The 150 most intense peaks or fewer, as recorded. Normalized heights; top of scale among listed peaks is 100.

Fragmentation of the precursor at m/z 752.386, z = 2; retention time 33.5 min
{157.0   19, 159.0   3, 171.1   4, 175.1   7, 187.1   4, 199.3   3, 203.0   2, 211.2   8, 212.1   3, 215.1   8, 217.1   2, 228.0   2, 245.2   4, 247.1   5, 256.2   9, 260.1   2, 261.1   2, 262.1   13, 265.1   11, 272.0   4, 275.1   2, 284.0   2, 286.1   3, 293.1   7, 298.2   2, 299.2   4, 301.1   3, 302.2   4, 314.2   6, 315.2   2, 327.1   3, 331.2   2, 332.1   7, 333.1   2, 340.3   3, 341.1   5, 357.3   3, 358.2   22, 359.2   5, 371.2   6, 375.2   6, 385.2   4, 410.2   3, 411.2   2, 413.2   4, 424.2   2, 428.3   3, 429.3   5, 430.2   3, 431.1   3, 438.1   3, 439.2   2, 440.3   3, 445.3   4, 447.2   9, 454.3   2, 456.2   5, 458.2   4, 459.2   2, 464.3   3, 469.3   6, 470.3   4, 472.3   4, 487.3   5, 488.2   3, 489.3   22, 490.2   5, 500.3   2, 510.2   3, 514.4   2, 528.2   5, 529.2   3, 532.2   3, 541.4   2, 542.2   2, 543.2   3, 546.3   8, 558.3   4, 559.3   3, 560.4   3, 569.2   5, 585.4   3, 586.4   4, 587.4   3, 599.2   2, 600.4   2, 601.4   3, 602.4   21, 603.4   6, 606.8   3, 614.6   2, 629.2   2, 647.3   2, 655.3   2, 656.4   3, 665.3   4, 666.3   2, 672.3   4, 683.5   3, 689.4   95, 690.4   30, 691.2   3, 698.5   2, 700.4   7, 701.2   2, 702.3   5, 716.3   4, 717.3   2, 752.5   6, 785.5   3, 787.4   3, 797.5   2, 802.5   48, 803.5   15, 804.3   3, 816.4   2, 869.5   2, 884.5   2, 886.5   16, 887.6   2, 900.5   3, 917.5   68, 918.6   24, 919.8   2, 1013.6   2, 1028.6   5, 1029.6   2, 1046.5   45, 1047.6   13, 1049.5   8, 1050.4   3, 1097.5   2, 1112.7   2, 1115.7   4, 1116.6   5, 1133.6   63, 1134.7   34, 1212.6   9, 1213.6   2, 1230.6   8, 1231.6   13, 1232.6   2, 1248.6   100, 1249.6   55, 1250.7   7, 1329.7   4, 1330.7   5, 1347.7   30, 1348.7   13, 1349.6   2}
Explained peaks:
m/z 175.1: y1
m/z 262.1: y2
m/z 375.2: y3
m/z 489.3: y4
m/z 602.4: y5
m/z 689.4: y6
m/z 802.5: y7
m/z 917.5: y8
m/z 1046.5: y9
m/z 1133.6: y10
m/z 1248.6: y11
m/z 1347.7: y12
m/z 157.0: b2
m/z 256.2: b3
m/z 371.2: b4
m/z 458.2: b5
m/z 702.3: b7
m/z 245.2: y2-NH3
m/z 357.3: y3-H2O
m/z 358.2: y3-NH3
m/z 472.3: y4-NH3
m/z 785.5: y7-NH3
m/z 900.5: y8-NH3
m/z 1028.6: y9-H2O
m/z 1115.7: y10-H2O
m/z 1116.6: y10-NH3
m/z 1230.6: y11-H2O
m/z 1231.6: y11-NH3
m/z 1330.7: y12-NH3
m/z 440.3: b5-H2O
m/z 569.2: b6-H2O
m/z 884.5: b9-H2O
m/z 359.2: y3-NH3 isotope
m/z 490.2: y4 isotope
m/z 603.4: y5 isotope
m/z 690.4: y6 isotope
m/z 803.5: y7 isotope
m/z 918.6: y8 isotope
m/z 1047.6: y9 isotope
m/z 1134.7: y10 isotope
m/z 1232.6: y11-NH3 isotope
m/z 1249.6: y11 isotope
m/z 1348.7: y12 isotope
Candidate: GVVDSEDISLNISR
Estimated confidence: high
Runners-up: -
Modified residues: none
Molecular formula: C62H106N18O25
Explained intensity: 69%
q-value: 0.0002
Precursor neutral mass: 1502.757 Da

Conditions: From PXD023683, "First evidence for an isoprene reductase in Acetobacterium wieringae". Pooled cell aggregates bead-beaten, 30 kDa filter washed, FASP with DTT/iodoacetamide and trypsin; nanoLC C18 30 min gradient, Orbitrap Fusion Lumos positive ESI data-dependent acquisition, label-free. Sample details: organism: enrichment culture (Acetobacterium wieringae and Comamonas sp.); material: cells; medium: H2/bicarbonate minimal medium; treatment: isoprene; time: 10 days. enzyme=trypsin. Mass spectrometer: Orbitrap Fusion Lumos. Fragmentation method: HCD. MS2 resolution: low (0.5 m/z tolerance).